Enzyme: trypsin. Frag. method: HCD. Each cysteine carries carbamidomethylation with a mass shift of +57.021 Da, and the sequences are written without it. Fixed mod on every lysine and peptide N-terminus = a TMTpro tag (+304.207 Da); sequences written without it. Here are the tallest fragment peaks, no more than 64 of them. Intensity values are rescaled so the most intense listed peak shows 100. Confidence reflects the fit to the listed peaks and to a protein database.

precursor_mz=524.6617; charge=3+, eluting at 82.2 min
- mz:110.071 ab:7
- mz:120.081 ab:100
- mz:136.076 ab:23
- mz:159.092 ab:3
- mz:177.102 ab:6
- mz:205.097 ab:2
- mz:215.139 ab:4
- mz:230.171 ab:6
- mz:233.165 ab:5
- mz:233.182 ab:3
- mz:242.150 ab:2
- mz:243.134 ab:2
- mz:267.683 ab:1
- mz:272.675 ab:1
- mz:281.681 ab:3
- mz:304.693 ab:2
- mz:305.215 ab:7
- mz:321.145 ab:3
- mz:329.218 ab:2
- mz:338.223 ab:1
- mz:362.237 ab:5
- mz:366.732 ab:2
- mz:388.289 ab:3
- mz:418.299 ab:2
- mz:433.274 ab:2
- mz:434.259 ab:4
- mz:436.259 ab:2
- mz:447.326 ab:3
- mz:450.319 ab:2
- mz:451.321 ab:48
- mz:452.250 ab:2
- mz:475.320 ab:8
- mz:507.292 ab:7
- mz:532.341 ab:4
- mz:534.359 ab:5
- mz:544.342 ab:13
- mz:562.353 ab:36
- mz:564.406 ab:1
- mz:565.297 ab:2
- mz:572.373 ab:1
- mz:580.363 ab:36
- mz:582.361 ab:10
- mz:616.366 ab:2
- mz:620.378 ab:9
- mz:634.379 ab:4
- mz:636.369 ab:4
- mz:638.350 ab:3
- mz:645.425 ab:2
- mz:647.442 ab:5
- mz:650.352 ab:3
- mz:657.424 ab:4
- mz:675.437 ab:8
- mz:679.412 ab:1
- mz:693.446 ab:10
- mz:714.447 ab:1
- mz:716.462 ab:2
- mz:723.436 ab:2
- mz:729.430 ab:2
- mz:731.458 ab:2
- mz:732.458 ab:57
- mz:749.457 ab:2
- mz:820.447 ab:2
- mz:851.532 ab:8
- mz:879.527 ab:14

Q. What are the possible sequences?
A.
#1 GLSLGFLEK (99%)

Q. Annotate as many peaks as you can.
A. [(451.32, "y(1)"), (580.36, "y(2)"), (693.45, "y(3)"), (362.24, "b(1)"), (475.32, "b(2)"), (562.35, "b(3)"), (675.44, "b(4)"), (732.46, "b(5)"), (879.53, "b(6)"), (281.68, "y(2)-H2O^2"), (338.22, "y(3)-H2O^2"), (544.34, "b(3)-H2O"), (657.42, "b(4)-H2O"), (714.45, "b(5)-H2O"), (447.33, "a(2)"), (534.36, "a(3)"), (647.44, "a(4)"), (851.53, "a(6)"), (177.10, "internal GF-CO"), (205.10, "internal GF"), (215.14, "internal LE-CO"), (243.13, "internal LE"), (120.08, "immonium F"), (305.22, "whole tag")]

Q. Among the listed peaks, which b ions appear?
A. b1, b2, b3, b4, b5 and b6.

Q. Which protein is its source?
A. Midasin (MDN1, Q9NU22), residues 2897 to 2905.